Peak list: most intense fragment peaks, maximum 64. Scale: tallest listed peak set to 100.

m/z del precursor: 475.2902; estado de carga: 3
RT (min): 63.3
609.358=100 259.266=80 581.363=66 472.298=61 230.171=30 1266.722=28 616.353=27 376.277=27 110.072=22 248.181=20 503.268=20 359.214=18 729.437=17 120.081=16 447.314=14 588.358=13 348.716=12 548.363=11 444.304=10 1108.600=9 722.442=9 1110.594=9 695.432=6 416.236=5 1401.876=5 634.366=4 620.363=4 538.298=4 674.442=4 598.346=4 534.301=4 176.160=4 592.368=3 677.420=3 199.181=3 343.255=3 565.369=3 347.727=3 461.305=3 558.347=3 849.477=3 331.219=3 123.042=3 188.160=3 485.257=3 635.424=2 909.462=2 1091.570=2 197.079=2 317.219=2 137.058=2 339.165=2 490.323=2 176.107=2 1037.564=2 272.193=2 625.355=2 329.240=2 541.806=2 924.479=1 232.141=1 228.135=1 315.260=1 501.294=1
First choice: [TMT6plex]-GESLIFTAK[TMT6plex]
Chance of being right: 95%
Modified residues: a TMT 6/10/11-plex tag on the N-terminus and a TMT 6/10/11-plex tag on K9
Chemical formula: C60[13C]8H112N12[15N]2O18
Error: -0.0 ppm
Cleavages seen: 7 of 8
Precursor neutral mass: 1422.849 Da
Peak assignments:
tag ion: 230.171
b4: 616.353
y1: 376.277
b3: 503.268
b5: 729.437
imm(F): 120.081
y2: 447.314
a4: 588.358
y3: 548.363
y4: 695.432
b2: 416.236
b4-H2O: 598.346
y4-H2O: 677.420
y6^2: 461.305
b3-H2O: 485.257

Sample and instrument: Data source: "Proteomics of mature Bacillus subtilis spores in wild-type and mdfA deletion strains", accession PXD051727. Species: Bacillus subtilis PY79. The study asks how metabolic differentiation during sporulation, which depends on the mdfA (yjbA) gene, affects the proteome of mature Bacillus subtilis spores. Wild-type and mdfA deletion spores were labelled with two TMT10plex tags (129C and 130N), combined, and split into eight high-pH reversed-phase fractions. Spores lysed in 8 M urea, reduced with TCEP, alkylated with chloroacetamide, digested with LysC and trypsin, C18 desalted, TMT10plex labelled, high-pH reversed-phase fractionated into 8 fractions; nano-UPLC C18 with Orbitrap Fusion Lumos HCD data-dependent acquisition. Enzyme: trypsin.